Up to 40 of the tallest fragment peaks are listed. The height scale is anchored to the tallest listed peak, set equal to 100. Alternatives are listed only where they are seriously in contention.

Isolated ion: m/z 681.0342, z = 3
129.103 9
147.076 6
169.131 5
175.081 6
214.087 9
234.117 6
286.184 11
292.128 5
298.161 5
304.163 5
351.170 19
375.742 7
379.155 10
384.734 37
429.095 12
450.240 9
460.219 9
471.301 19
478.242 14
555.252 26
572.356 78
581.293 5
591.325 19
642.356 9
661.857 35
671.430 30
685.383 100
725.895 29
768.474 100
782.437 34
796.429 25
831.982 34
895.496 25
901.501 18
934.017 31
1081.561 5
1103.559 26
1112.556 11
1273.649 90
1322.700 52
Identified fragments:
y7 768.47
b12 1273.65
y5 572.36
y12 1322.70
y7 2+ 384.73
y12 2+ 661.86
y14 2+ 782.44
y15 2+ 831.98
y17 2+ 934.02
y6 671.43
y13 2+ 725.90
b6 591.33
y4 471.30
y10 1112.56
y2 286.18
b4 379.16
b5-H2O 460.22
a2 147.08
GFV internal 304.16
SGF internal 292.13
Likeliest peptide: SSGFVIKPLDNDPVTGKPR(me), probable
Modified residues: methylation on R19
Monoisotopic mass: 2040.1004 Da
Error: -9.6 ppm
Matched intensity: 66%
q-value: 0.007
Observed mass: 2040.081 Da
Order not shown by the fragments: G3-F4, P8-L9, D10-D12, G16-K17, P18-R19

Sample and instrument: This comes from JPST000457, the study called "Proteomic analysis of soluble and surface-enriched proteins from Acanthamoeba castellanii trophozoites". Conditions of this sample: organism: Acanthamoeba castellanii; material: trophozoite cells; method: SDS-PAGE gel bands, nanoESI LC-MS/MS. The proteins underwent trypsin digestion.